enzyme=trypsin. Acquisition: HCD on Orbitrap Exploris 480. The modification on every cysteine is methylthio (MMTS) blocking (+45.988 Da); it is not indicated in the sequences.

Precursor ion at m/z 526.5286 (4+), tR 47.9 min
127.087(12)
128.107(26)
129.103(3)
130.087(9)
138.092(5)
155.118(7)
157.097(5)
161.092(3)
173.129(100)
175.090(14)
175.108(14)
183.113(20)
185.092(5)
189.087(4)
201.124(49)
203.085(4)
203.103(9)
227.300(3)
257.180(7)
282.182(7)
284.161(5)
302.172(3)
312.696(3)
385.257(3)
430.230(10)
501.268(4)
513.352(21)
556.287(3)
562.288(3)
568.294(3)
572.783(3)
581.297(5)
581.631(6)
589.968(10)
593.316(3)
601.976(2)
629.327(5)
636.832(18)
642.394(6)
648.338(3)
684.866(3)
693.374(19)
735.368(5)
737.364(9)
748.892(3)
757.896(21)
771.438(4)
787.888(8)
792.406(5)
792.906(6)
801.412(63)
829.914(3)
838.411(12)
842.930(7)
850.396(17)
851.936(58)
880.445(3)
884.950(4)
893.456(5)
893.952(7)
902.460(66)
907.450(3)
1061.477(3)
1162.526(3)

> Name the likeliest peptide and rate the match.
VTVTTSEISREEEEPIRK, probability 0.99

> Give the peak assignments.
173.129 is a2; 902.460 is y15++; 801.412 is y13++; 851.936 is y14++; 201.124 is b2; 757.896 is y12++; 513.352 is y4; 183.113 is b2-H2O; 693.374 is y11++; 636.832 is y10++; 175.108 is int. TT-CO; 130.087 is y1-NH3; 203.103 is int. TT; 257.180 is y4++; 893.952 is y15-NH3++; 842.930 is y14-H2O++; 282.182 is b3-H2O; 642.394 is y5; 792.906 is y13-NH3++; 893.456 is y15-H2O++; 792.406 is y13-H2O++; 185.092 is int. TT-H2O; 284.161 is int. TVT-H2O; 189.087 is int. TS; 771.438 is y6; 568.294 is y14+++; 748.892 is y12-H2O++; 129.103 is y1-H2O; 593.316 is y9++; 161.092 is int. TS-CO; 302.172 is int. TVT; 312.696 is y5-H2O++; 684.866 is y11-NH3++; 601.976 is y15+++